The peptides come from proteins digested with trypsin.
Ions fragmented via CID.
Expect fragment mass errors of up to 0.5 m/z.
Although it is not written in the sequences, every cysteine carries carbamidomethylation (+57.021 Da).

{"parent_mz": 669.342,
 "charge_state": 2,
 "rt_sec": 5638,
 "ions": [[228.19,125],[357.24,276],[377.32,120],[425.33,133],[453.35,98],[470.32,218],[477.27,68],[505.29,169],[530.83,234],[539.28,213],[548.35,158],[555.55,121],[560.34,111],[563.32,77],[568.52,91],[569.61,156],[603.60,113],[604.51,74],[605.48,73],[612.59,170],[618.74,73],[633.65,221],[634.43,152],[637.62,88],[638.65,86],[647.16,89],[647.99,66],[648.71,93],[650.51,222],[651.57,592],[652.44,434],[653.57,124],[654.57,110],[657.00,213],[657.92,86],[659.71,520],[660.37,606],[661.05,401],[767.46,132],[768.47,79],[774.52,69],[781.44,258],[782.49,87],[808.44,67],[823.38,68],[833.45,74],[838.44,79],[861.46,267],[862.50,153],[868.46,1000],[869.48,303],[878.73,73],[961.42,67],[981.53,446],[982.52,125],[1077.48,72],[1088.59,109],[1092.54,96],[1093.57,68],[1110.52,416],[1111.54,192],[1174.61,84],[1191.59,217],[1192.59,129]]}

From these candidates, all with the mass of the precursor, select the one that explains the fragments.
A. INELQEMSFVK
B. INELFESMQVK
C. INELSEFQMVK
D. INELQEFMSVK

Option C: INELSEFQMVK. The matched b and y ions number 10 for A, 12 for B, 16 for C and 10 for D.

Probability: 99%
Peak annotations: 228.19: b2, 357.24: b3, 377.32: y3, 453.35: b4-17, 470.32: b4, 505.29: y4, 539.28: b5-18, 660.37: prec-18^2, 781.44: y6, 782.49: y6 isotope, 833.45: b7, 868.46: y7, 869.48: y7 isotope, 961.42: b8, 981.53: y8, 982.52: y8 isotope, 1092.54: b9, 1110.52: y9, 1111.54: y9 isotope, 1174.61: b10-17, 1191.59: b10, 1192.59: b10 isotope